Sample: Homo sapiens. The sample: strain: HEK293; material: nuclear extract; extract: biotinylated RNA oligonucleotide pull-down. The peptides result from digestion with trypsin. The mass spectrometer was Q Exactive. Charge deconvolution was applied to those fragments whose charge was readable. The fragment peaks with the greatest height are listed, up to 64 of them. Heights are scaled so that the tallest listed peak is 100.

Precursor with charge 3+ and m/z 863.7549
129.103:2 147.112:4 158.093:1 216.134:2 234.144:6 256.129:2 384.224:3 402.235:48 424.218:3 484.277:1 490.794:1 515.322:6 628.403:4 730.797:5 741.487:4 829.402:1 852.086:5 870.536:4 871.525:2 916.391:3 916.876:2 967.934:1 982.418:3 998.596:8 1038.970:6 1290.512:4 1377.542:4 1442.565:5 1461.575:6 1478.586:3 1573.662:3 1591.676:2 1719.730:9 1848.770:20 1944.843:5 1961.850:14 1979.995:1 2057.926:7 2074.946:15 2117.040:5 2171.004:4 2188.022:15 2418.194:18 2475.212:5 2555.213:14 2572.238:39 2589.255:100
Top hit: NGPGFHNDIDSNSTIQEILIPASK with a sodium ion in place of a proton (+21.982 Da) (unlocalised)
Assignment confidence: 90%
Also possible: n/a
Taxon: Homo sapiens | Measured neutral mass: 2588.243 Da
Explained peaks: 129.103 = y1-H2O | 147.112 = y1 | 216.134 = y2-H2O | 234.144 = y2 | 256.129 = internal PAS | 384.224 = y4-H2O | 402.235 = y4 | 484.277 = internal IQEI | 490.794 = y9-H2O²⁺ | 515.322 = y5 | 628.403 = y6 | 730.797 = b14-H2O²⁺ | 741.487 = y7 | 870.536 = y8 | 916.391 = b17-NH3²⁺ | 998.596 = y9 | 1290.512 = b12 | 1377.542 = b13 | 1461.575 = b14-NH3 | 1478.586 = b14 | 1573.662 = b15-H2O | 1591.676 = b15 | 1719.730 = b16 | 1848.770 = b17 | 1944.843 = b18-NH3 | 1961.850 = b18 | 1979.995 = y18 | 2057.926 = b19-NH3 | 2074.946 = b19 | 2117.040 = y19 | 2171.004 = b20-NH3 | 2188.022 = b20 | 2418.194 = y22 | 2475.212 = y23 | 2589.255 = prec